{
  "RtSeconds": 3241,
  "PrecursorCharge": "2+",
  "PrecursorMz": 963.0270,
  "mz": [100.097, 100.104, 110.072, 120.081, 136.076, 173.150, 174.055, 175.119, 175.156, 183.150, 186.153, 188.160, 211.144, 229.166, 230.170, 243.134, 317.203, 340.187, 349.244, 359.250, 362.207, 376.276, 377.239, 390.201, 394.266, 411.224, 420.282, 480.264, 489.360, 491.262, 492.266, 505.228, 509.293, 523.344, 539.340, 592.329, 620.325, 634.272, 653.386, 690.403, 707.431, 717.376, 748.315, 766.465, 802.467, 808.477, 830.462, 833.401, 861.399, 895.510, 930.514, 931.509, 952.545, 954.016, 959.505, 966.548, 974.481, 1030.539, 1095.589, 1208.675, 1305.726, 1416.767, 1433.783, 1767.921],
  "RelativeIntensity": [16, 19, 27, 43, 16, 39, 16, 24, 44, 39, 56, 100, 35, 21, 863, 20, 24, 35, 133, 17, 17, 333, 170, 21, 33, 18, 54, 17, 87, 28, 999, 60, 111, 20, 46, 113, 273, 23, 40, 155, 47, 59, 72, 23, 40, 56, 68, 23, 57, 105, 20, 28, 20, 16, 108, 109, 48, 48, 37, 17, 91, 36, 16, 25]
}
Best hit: (+229.16)-FDQPLEASTW(+31.99)LK(+229.16) (prob. 90%)
Molecular formula: C83[13C]8H139N17[15N]2O26
Calculated mass: 1924.0348 Da
Mass error: +2.4 ppm
Bond coverage: 11 of 11
Protein: Small ribosomal subunit protein mS29 (Dap3, Q9ER88)
Organism: Mus musculus
Observed mass: 1924.039 Da
Stretches of unproven order: none
Interpreted peaks: 120.081 immonium F; 183.150 int(PL-CO); 211.144 int(PL); 230.170 tag ion; 243.134 int(LE); 340.187 int(PLE); 349.244 a1; 359.250 y1-NH3; 376.276 y1; 377.239 b1; 411.224 int(PLEA); 489.360 y2; 492.266 b2; 592.329 a3; 620.325 b3; 690.403 y3-NH3; 707.431 y3; 717.376 b4; 802.467 a5; 808.477 y4; 830.462 b5; 895.510 y5; 931.509 a6; 954.016 precursor-H2O 2+; 959.505 b6; 966.548 y6; 1030.539 b7; 1095.589 y7; 1208.675 y8; 1305.726 y9; 1416.767 y10-NH3; 1433.783 y10

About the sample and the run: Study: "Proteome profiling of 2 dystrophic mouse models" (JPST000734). Organism of origin: Mus musculus. Recorded for this sample: strain: C57BL/6 background; material: tibialis anterior muscle; health: mixed: healthy and Duchenne muscular dystrophy models; multiplexed genotypes: wild type, mdx, mdx52 (3 mice each); fraction: IEF fraction 36. Protease: trypsin. Acquisition: HCD on Q Exactive.